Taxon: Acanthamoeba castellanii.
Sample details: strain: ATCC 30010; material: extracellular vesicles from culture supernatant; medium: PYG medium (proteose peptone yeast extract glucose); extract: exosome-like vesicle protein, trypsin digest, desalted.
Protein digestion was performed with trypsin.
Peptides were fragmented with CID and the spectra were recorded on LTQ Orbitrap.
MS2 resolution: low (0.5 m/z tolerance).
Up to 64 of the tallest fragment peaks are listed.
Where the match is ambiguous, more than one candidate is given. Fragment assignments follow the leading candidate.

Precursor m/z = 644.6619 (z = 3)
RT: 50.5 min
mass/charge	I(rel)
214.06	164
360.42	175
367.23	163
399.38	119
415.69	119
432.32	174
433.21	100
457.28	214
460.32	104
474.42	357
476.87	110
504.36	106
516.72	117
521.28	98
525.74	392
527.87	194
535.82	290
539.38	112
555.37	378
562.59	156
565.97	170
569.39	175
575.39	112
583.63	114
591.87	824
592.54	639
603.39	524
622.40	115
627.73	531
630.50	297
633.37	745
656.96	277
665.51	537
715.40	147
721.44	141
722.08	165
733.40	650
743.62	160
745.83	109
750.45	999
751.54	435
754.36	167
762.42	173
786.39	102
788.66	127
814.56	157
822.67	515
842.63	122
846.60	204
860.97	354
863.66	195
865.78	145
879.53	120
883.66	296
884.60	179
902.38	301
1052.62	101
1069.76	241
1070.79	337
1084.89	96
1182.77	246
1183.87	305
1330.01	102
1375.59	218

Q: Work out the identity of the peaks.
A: y3+ 360.42; y4+ 474.42; y5+ 603.39; y6+ 750.45; y7+ 863.66; y7++ 432.32; y8++ 525.74; b5+ 555.37; b8+ 883.66; b9+ 1069.76; b10+ 1182.77; b10++ 591.87; b11++ 665.51; b14++ 822.67; b15++ 879.53; y6-NH3+ 733.40; y9-H2O++ 565.97; b9-NH3+ 1052.62; a4+ 399.38; y6+ 13C 751.54; b8+ 13C 884.60

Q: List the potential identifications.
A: VNNVQTQVWLFENANR (99%)

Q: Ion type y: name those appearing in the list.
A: y3, y4, y5, y6, y7 and y8.

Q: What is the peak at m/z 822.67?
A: Ion b14++ is the peak at m/z 822.67: the first 14 residues (VNNVQTQVWLFENA), charge 2+.

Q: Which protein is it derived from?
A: Uncharacterized protein (ACA1_251620, L8H9T1), residues 123 to 138.

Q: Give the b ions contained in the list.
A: b5, b8, b9, b10, b11, b14 and b15.